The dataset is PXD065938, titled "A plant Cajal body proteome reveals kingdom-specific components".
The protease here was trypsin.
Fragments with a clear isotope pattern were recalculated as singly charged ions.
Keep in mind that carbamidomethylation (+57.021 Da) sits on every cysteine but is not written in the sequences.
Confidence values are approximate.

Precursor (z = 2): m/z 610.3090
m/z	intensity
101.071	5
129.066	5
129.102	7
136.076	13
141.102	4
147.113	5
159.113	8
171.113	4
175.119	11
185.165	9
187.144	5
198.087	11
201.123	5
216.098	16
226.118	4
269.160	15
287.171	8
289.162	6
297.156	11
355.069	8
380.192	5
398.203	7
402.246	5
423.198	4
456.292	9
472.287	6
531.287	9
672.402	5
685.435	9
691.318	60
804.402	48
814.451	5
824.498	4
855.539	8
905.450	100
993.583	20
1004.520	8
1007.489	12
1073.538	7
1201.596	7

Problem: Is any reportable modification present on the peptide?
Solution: No, nothing to report.

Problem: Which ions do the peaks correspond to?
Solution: 101.071: a2, 129.066: b2, 175.119: y1, 198.087: b3-H2O, 201.123: int. VT, 216.098: b3, 289.162: y2, 297.156: b4-H2O, 398.203: b5-H2O, 402.246: y3, 531.287: y4, 691.318: y5, 804.402: y6, 905.450: y7, 1004.520: y8, 1073.538: y9-H2O

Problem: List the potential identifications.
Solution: {"AGSVTICEINR": "99%"}